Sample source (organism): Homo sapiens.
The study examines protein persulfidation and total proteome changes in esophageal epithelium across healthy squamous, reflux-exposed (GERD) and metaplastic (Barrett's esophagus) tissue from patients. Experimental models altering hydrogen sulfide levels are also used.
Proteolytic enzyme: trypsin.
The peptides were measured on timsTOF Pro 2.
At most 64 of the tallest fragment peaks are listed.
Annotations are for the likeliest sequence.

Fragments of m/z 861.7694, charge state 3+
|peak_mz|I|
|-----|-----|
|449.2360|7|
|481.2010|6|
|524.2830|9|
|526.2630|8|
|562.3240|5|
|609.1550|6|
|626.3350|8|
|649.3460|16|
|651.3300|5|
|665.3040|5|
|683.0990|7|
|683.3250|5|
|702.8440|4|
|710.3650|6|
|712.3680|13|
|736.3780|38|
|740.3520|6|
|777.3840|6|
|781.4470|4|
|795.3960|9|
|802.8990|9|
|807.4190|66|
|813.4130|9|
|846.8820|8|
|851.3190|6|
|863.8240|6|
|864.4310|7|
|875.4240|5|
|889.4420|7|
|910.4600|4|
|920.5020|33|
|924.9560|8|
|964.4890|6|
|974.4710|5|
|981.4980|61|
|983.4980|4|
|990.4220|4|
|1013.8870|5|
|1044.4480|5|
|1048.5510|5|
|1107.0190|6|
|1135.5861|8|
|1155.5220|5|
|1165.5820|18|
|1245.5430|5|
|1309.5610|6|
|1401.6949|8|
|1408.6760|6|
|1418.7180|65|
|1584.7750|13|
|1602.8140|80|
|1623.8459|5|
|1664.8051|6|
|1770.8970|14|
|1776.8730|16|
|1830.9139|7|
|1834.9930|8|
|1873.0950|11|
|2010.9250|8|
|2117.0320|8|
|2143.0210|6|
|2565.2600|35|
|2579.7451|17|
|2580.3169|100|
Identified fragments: 449.2360 (y4) | 562.3240 (y5) | 649.3460 (y6) | 736.3780 (y7) | 807.4190 (y8) | 920.5020 (y9) | 1048.5510 (y10) | 1135.5861 (y11) | 1418.7180 (y14) | 1602.8140 (y16) | 1770.8970 (y18) | 526.2630 (b5) | 712.3680 (b7) | 813.4130 (b8) | 910.4600 (b9) | 981.4980 (b10) | 1165.5820 (b12) | 1776.8730 (b18) | 1401.6949 (y14-NH3) | 1584.7750 (y16-H2O) | 795.3960 (b8-H2O) | 964.4890 (b10-NH3) | 1830.9139 (b19-NH3) | 2117.0320 (b22-H2O) | 524.2830 (internal-PNNVV)
Peptide matches:
- TPNNVVSTPAPSPDASQLASSLSSQK, 0.99
PTMs: none; Formula: C108H179N31O42; Precursor error: +1.5 ppm; Share of listed intensity explained: 59%; Cleavages seen: 14 of 25; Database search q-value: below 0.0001; Protein match: LIM domain only protein 7 (LMO7, Q8WWI1); Protein positions: 949-974; Species: Homo sapiens; Measured neutral mass: 2582.286 Da; Order not fixed by the main ion series: T1-V5, V6-S7, P11-S12, P13-A15, S23-K26